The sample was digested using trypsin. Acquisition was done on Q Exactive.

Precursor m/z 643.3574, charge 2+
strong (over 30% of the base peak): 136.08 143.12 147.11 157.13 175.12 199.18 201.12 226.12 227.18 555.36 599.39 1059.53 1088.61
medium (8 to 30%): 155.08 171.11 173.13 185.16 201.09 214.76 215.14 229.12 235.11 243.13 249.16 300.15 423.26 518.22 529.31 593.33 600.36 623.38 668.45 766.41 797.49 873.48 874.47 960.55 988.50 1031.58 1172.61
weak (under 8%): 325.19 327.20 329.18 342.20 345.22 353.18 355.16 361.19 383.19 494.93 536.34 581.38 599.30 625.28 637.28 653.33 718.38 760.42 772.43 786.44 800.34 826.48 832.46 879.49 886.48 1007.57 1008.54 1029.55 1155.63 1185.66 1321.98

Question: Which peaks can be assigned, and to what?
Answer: y(1) +K at 147.11, y(3) +YL at 423.26, y(4) +L at 536.34, y(5) +S at 623.38, y(6) +Y at 786.44, y(8) +DS at 988.50, y(9) +A at 1059.53, y(10) +L at 1172.61, b(2) +LL at 227.18, a(2) at 199.18, internal LAD at 300.15, imm. Y at 136.08

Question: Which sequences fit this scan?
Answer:
1. LLADSYSLYLK [99%]

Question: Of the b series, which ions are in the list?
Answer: b2.

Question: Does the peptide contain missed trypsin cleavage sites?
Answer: No missed cleavages.

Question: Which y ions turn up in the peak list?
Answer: y1, y3, y4, y5, y6, y8, y9 and y10.

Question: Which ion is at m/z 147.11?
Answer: The peak at m/z 147.11 belongs to y(1), i.e. the last residue (K), charge 1+.